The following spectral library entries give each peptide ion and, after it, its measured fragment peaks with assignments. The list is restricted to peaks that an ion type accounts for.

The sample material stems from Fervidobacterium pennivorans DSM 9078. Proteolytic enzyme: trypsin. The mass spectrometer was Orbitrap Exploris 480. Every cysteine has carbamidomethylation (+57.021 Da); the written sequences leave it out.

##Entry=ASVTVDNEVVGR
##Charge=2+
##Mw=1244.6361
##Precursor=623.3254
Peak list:
788.386   1000 "y7",
988.502   788 "y9",
887.464   652 "y8",
673.362   346 "y6",
240.134   304 "b3-H2O",
173.128   277 "int VT-CO",
175.119   241 "y1",
232.141   223 "y2",
201.123   185 "int VT",
341.179   172 "b4-H2O",
331.211   161 "y3",
430.279   131 "y4"
Confidence: 99%

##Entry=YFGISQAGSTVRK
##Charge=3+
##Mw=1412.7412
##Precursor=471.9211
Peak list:
136.076   1000 "imm. Y",
283.144   344 "a2",
120.081   328 "imm. F",
718.420   309 "y7",
647.383   277 "y6",
143.118   220 "int GI-CO",
933.510   208 "y9",
467.259   140 "y9^2",
216.098   117 "int SQ",
552.311   104 "y11^2",
171.113   98 "int GI",
129.102   76 "y1-H2O",
590.356   71 "y5",
846.479   68 "y8",
415.233   64 "y8-NH3^2",
183.113   51 "int IS-H2O",
311.139   50 "b2",
625.846   42 "y12^2",
368.156   37 "b3",
916.487   37 "y9-NH3",
503.333   34 "y4",
147.113   34 "y1",
829.453   31 "y8-NH3",
523.802   29 "y10^2",
205.097   28 "int FG",
258.146   28 "int GIS",
303.213   27 "y2",
201.123   23 "int IS",
701.397   22 "y7-NH3",
287.134   22 "int SQA",
700.405   21 "y7-H2O",
414.734   21 "y8-H2O^2",
198.087   20 "int SQ-H2O",
458.743   19 "y9-NH3^2",
402.281   18 "y3",
130.086   18 "y1-NH3",
423.740   17 "y8^2",
324.193   16 "y6^2",
630.357   15 "y6-NH3",
240.134   15 "int GIS-H2O",
629.366   15 "y6-H2O",
359.711   14 "y7^2",
453.246   14 "a4",
915.489   14 "y9-H2O",
544.300   12 "y11-NH3^2+i",
458.251   11 "y9-H2O^2",
405.211   11 "int FGIS",
481.240   11 "b4",
543.801   11 "y11-NH3^2"
Confidence: 99%

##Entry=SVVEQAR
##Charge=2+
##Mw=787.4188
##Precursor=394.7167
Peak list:
159.113   1000 "a2",
602.325   745 "y5",
503.257   279 "y4",
187.108   258 "b2",
374.214   147 "y3",
175.119   114 "y1",
201.123   46 "int VE-CO",
229.117   39 "int VE",
246.156   32 "y2",
158.093   32 "y1-NH3",
485.246   26 "y4-H2O",
486.236   21 "y4-NH3",
585.299   21 "y5-NH3",
240.099   13 "int EQ-H2O",
301.666   13 "y5^2",
258.109   12 "int EQ",
286.176   10 "b3"
Confidence: 99%